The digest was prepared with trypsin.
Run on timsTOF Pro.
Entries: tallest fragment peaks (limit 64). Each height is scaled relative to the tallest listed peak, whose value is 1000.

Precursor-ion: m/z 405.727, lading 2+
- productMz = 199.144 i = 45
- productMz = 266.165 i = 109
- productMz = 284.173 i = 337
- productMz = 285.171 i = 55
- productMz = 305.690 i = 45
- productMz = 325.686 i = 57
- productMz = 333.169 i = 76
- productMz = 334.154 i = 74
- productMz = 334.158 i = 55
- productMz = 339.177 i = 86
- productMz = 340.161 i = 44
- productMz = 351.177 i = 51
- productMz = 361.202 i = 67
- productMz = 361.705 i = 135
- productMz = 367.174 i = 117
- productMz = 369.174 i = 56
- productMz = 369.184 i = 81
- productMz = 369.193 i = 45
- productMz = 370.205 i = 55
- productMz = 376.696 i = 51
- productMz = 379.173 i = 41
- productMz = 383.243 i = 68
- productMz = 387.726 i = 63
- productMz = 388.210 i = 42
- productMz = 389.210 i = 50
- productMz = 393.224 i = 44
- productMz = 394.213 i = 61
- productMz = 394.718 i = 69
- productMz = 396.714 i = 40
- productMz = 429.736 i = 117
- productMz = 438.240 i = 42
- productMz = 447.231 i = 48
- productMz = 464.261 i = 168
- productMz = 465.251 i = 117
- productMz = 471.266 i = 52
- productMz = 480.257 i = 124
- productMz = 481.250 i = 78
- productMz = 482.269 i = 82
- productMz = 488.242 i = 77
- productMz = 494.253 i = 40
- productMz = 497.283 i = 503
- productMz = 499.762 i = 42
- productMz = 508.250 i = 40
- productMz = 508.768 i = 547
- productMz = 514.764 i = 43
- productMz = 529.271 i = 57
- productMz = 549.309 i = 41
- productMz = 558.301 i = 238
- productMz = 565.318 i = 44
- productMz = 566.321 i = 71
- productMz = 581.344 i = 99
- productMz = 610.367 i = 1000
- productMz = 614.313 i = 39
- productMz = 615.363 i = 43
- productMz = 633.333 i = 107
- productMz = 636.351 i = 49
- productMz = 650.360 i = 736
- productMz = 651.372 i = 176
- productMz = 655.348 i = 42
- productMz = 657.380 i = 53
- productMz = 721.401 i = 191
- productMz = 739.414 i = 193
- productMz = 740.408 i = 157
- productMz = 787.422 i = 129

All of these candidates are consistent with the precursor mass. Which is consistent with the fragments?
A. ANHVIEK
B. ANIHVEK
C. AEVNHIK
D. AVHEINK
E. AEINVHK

E fits best. How many b and y ions does each candidate match? 2 for A, 2 for B, 4 for C, 2 for D and 7 for E.

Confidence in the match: 0.99
Assigned peaks:
  610.367 y5
  497.283 y4
  284.173 y2
  739.414 y6
  721.401 y6-H2O
  464.261 internal-INVH
  480.257 y4-NH3
  266.165 y2-H2O
  383.243 y3
  361.202 y6-H2O²⁺
  370.205 y6²⁺
  351.177 internal-NVH
  305.690 y5²⁺
  396.714 parent-H2O²⁺